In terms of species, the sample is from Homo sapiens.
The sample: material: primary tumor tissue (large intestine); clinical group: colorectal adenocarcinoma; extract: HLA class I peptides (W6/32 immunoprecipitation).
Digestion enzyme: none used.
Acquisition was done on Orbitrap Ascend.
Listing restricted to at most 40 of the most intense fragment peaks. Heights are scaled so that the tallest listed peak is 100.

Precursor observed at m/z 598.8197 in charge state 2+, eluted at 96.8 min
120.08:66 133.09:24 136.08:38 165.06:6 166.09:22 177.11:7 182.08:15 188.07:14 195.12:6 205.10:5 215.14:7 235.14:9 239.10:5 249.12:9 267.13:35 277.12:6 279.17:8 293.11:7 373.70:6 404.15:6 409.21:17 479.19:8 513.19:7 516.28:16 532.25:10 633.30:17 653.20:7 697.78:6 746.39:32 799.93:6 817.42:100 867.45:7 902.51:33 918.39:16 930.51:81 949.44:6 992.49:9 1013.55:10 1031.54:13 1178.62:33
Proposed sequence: RYPDTIALTF, probability 99%
PTMs: none
Elemental formula: C56H85N13O16
Precursor mass error: +0.9 ppm
Bonds covered: 6 of 9
Precursor neutral mass: 1195.625 Da
Annotated peaks:
120.08 66 F immonium
133.09 24 none
136.08 38 Y immonium
165.06 6 none
166.09 22 y1
177.11 7 none
182.08 15 none
188.07 14 none
195.12 6 none
205.10 5 none
215.14 7 internal TI
235.14 9 none
239.10 5 none
249.12 9 y2-H2O
267.13 35 y2
277.12 6 none
279.17 8 none
293.11 7 none
373.70 6 b6++
404.15 6 none
409.21 17 b7++
479.19 8 none
513.19 7 none
516.28 16 b9++
532.25 10 b4
633.30 17 b5
653.20 7 none
697.78 6 none
746.39 32 b6
799.93 6 none
817.42 100 b7
867.45 7 none
902.51 33 a8
918.39 16 none
930.51 81 b8
949.44 6 none
992.49 9 none
1013.55 10 b9-H2O
1031.54 13 b9
1178.62 33 none